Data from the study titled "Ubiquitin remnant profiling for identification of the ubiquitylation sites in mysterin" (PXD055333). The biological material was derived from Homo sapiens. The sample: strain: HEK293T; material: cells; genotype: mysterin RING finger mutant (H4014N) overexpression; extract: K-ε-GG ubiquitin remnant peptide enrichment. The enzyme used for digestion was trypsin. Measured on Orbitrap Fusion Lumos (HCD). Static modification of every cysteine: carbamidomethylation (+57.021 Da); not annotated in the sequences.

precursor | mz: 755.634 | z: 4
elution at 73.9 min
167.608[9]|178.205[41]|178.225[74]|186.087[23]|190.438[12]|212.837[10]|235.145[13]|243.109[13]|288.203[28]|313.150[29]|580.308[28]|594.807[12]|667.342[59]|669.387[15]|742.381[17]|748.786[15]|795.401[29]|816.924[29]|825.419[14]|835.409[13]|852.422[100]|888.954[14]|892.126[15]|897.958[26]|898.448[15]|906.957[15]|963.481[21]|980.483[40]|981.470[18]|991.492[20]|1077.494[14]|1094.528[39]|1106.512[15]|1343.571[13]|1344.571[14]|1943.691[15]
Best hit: AATSPAVK[+114.0429]LHDETLTYLNQGQSYEIR
Estimated probability: 0.90
Mods: a diglycine remnant of ubiquitin on K8
Matched intensity: 60%
Bond coverage: 9 of 25
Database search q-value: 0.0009
Specificity: one end was not made by the enzyme
Order taken from the database: A1-T15, Y23-E24, I25-R26
Matched peaks:
ion	m/z
y7+	852.422
y5+	667.342
y8+	980.483
y9+	1094.528
b4-H2O+	313.150
y6+	795.401
b15-NH3++	816.924
y4+	580.308
y2+	288.203
b16-H2O++	897.958
int(QG)	186.087
b20+++	742.381
b16-NH3++	898.448
b16++	906.957
b15++	825.419
y9-NH3+	1077.494
int(NQ)	243.109
b11-NH3++	594.807